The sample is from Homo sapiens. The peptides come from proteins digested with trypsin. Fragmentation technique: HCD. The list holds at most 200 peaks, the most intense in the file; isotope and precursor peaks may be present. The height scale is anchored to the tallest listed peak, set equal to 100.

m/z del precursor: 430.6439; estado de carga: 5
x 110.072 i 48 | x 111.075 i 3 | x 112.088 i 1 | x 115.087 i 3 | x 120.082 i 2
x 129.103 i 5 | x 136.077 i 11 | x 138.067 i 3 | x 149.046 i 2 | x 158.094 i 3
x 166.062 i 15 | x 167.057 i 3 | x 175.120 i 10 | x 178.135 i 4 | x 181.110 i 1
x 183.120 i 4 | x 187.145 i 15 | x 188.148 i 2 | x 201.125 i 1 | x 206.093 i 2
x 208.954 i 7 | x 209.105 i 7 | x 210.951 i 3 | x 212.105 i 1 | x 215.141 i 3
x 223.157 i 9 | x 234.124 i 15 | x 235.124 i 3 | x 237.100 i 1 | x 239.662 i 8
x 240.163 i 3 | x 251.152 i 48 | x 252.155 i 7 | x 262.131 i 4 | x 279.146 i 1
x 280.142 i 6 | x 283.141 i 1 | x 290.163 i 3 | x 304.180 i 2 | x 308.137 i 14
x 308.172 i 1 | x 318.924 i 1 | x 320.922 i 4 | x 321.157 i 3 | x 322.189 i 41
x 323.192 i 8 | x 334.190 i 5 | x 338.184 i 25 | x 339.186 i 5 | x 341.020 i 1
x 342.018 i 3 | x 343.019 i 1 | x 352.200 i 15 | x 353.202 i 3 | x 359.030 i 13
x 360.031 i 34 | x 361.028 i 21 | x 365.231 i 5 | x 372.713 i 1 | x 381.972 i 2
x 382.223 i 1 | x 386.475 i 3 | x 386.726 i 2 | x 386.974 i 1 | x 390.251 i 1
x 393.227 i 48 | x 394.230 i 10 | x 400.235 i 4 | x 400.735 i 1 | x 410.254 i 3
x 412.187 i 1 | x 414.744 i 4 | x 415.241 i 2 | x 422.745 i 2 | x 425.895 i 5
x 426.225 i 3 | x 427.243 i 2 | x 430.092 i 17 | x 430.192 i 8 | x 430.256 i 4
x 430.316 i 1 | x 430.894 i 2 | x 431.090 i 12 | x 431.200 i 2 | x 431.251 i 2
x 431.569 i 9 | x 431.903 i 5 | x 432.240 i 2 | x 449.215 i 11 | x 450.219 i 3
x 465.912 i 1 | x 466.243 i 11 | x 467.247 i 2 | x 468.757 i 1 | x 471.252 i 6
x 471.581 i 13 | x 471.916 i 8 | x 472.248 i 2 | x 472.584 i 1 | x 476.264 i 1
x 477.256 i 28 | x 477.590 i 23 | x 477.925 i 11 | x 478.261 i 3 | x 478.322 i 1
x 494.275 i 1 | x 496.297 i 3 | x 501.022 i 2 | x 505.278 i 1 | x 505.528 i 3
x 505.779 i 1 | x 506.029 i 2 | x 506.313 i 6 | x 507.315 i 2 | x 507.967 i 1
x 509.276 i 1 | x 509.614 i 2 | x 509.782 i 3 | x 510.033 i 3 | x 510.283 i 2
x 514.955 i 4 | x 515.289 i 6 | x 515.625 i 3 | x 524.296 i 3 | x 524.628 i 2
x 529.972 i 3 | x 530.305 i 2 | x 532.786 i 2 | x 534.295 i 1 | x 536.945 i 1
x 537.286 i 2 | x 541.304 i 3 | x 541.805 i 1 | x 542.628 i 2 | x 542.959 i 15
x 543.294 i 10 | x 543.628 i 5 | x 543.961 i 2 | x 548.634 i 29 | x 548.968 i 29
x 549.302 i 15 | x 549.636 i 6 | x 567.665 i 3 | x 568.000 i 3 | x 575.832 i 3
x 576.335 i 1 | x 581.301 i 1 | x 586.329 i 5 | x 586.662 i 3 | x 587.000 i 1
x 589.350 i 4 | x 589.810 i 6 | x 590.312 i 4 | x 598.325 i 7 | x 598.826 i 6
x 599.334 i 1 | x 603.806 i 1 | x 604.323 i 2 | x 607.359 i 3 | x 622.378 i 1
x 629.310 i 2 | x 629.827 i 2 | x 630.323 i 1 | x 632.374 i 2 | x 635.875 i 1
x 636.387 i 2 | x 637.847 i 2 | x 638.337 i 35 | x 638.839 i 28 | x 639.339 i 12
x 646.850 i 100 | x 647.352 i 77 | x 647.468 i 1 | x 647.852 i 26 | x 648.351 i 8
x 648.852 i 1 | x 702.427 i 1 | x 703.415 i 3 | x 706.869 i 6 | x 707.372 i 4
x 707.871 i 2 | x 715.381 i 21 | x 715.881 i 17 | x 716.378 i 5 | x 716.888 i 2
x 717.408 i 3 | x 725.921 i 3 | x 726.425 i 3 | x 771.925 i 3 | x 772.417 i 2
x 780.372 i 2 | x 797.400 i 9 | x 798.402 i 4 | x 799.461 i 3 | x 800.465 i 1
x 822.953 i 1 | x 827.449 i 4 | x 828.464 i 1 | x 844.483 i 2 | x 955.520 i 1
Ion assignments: 175.12 = y1 | 338.18 = y2 | 466.24 = y3 | 629.31 = y4 | 797.40 = y6 | 477.26 = y7++ | 541.30 = y8++ | 598.33 = y9++ | 646.85 = y10++ | 715.38 = y11++ | 771.93 = y12++ | 514.96 = y12+++ | 548.63 = y13+++ | 586.33 = y14+++ | 251.15 = b2 | 322.19 = b3 | 393.23 = b4 | 506.31 = b5 | 607.36 = b6 | 158.09 = y1-NH3 | 321.16 = y2-NH3 | 449.22 = y3-NH3 | 780.37 = y6-NH3 | 532.79 = y8-NH3++ | 589.81 = y9-NH3++ | 638.34 = y10-NH3++ | 706.87 = y11-NH3++ | 589.35 = b6-H2O | 702.43 = b7-H2O | 223.16 = a2 | 365.23 = a4 | 427.24 = p-NH3^5 | 181.11 = internal-HA-CO | 187.15 = internal-IT-CO | 209.11 = internal-HA | 212.11 = internal-PN | 215.14 = internal-IT | 280.14 = internal-HAA | 334.19 = internal-TLH-H2O | 352.20 = internal-TLH | 110.07 = imm(H) | 112.09 = imm(R-NH3) | 136.08 = imm(Y) | 111.08 = imm(H) M+1 | 188.15 = internal-IT-CO M+1 | 252.16 = b2 M+1 | 323.19 = b3 M+1 | 339.19 = y2 M+1 | 353.20 = internal-TLH M+1 | 394.23 = b4 M+1 | 450.22 = y3-NH3 M+1 | 467.25 = y3 M+1 | 507.32 = b5 M+1 | 515.29 = y12+++ M+1 | 515.63 = y12+++ M+2 | 541.81 = y8++ M+1 | 548.97 = y13+++ M+1 | 549.30 = y13+++ M+2 | 549.64 = y13+++ M+3 | 586.66 = y14+++ M+1 | 587.00 = y14+++ M+2 | 590.31 = y9-NH3++ M+1 | 598.83 = y9++ M+1 | 599.33 = y9++ M+2 | 638.84 = y10-NH3++ M+1 | 639.34 = y10-NH3++ M+2 | 647.35 = y10++ M+1 | 647.85 = y10++ M+2 | 648.35 = y10++ M+3 | 707.37 = y11-NH3++ M+1 | 707.87 = y11-NH3++ M+2 | 715.88 = y11++ M+1 | 716.38 = y11++ M+2 | 798.40 = y6 M+1
Peptide call: IHAAITLHPNKRPAYQYR (prob. 0.99)
Calculated monoisotopic mass: 2148.1705 Da | Bond coverage: 15 of 17 | Residues the ladder does not order: I1-H2, P13-A14